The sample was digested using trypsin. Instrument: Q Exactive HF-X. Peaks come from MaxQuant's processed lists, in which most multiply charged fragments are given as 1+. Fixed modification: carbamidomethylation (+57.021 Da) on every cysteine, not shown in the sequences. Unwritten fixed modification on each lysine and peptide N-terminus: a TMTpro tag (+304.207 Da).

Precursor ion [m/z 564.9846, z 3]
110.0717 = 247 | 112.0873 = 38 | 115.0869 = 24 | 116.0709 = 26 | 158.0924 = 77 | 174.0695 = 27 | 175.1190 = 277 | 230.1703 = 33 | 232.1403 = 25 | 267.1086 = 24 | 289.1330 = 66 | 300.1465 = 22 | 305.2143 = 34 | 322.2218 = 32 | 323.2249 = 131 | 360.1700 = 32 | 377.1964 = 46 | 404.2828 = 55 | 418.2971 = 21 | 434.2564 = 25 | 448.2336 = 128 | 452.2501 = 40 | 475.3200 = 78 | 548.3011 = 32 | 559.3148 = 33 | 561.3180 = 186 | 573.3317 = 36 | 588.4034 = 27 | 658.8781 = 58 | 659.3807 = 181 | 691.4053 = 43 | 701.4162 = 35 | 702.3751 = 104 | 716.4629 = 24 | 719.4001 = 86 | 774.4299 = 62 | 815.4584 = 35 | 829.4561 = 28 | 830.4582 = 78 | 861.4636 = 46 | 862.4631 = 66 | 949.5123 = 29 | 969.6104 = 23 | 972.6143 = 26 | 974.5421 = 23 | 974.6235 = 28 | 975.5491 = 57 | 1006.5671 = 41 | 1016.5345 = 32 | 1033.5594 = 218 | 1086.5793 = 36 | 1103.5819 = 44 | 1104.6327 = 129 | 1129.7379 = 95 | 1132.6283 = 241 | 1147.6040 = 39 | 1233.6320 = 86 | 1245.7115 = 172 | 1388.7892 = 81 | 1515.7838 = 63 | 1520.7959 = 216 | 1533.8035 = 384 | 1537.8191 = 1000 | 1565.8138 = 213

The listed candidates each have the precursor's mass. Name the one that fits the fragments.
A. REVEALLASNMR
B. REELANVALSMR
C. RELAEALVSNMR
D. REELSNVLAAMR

D, REELSNVLAAMR. Matched b and y ions by option: 2 for A, 5 for B, 4 for C and 13 for D.

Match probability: 0.99
Identified fragments: 175.1190 [y1+] | 377.1964 [y3+] | 448.2336 [y4+] | 561.3180 [y5+] | 774.4299 [y7+] | 861.4636 [y8+] | 974.5421 [y9+] | 1103.5819 [y10+] | 719.4001 [b3+] | 1033.5594 [b6+] | 1132.6283 [b7+] | 1245.7115 [b8+] | 658.8781 [b9++] | 158.0924 [y1-NH3+] | 289.1330 [y2-NH3+] | 360.1700 [y3-NH3+] | 573.3317 [b2-NH3+] | 702.3751 [b3-NH3+] | 815.4584 [b4-NH3+] | 1016.5345 [b6-NH3+] | 691.4053 [a3+] | 1104.6327 [a7+] | 112.0873 [imm R-NH3] | 305.2143 [cleaved tag]